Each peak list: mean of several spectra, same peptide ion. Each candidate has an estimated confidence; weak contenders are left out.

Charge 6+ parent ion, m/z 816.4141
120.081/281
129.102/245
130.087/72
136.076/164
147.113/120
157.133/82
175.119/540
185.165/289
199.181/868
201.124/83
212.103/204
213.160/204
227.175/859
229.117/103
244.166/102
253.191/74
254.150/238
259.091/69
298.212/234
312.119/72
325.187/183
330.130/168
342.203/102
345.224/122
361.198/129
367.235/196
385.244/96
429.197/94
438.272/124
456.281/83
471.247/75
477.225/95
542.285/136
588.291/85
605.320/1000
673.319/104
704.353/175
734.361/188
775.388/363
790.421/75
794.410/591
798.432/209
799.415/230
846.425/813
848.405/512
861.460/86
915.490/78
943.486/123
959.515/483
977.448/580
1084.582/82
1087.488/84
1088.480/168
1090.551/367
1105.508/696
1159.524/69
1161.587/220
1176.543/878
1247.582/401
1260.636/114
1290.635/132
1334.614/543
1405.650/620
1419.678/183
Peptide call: IIDAATLTGAAKTALGN[Deamidated]DYHALFSFDDALAGRLLASAAQENEPFWR
P(correct): 90%
Modifications: deamidation on N17 | Calculated mass: 4892.4410 Da | Share of listed intensity explained: 55% | Bond coverage: 13 of 45 | Source protein: Peptidase B (pepB, P37095)
Annotated peaks: 120.081 = F immonium, 136.076 = Y immonium, 175.119 = y1, 199.181 = a2, 201.124 = ID-CO internal, 227.175 = b2, 229.117 = ID internal, 298.212 = LLA internal, 342.203 = b3, 361.198 = y2, 385.244 = LLAS internal, 588.291 = y4-NH3, 605.320 = y4, 734.361 = y5, 848.405 = y6, 977.448 = y7, 1087.488 = y8-H2O, 1088.480 = y8-NH3, 1105.508 = y8, 1159.524 = y9-NH3, 1176.543 = y9, 1247.582 = y10, 1334.614 = y11, 1405.650 = y12

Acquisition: The biological source of the sample is Escherichia coli. Which fragmentation method? HCD.